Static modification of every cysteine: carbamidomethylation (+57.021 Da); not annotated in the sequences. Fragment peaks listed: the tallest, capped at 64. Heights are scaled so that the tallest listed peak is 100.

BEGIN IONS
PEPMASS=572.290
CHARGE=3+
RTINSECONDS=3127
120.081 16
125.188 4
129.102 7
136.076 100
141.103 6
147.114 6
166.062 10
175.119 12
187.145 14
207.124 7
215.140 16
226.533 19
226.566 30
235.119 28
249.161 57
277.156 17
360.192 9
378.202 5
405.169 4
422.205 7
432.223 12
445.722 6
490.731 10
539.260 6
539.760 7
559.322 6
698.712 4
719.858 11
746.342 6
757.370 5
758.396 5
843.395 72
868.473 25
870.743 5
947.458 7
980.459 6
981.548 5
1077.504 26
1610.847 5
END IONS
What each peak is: 175.12 (y1); 432.22 (y4); 746.34 (y7); 843.40 (y8); 422.21 (y8++); 980.46 (y9); 490.73 (y9++); 1077.50 (y10); 539.26 (y10++); 719.86 (y13++); 277.16 (b2); 378.20 (b3); 360.19 (b3-H2O); 249.16 (a2); 187.15 (TL-CO internal); 207.12 (PH-CO internal); 215.14 (TL internal); 235.12 (PH internal); 120.08 (imm(F)); 136.08 (imm(Y)); 539.76 (y10++ 13C)
Candidate peptides: {"LYTLFPHPAQDAGER": "99%"}
Calculated monoisotopic mass: 1713.8475 Da
Share of listed intensity explained: 74%
Bonds covered: 8 of 14
From protein: Actin-like ATPase domain-containing protein (FOMPIDRAFT_1134789, S8DL27)
Precursor neutral mass: 1713.848 Da
Residues whose order the peaks leave open: L1-Y2, L4-F5, A9-D11, A12-E14

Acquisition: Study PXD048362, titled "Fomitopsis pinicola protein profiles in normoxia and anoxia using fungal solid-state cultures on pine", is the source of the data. The biological material was derived from Fomitopsis pinicola. Digested with trypsin. Which instrument? Orbitrap Exploris 480.